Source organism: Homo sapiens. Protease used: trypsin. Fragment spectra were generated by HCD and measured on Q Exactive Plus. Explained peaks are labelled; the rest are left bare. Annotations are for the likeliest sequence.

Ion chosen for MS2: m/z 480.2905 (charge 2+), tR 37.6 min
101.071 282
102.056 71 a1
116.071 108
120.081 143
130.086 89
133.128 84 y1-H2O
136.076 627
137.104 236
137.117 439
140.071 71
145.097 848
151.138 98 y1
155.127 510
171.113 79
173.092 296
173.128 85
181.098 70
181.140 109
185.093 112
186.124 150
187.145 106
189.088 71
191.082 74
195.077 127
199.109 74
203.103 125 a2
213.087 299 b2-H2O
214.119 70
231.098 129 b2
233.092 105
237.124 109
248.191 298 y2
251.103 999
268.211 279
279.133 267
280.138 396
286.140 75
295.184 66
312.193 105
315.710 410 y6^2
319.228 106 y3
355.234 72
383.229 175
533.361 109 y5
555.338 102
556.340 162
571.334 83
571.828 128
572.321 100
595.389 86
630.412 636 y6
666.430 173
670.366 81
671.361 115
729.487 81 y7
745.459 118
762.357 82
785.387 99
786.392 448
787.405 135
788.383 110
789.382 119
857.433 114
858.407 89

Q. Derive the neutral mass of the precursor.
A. 958.566 Da. Working: subtract the proton mass 1.00728 from the m/z, then multiply by 2.

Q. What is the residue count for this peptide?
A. A total of 9 residues.

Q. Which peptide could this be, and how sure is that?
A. ETVPTLAPK[Label:2H(4)]
Confidence in the match: 99%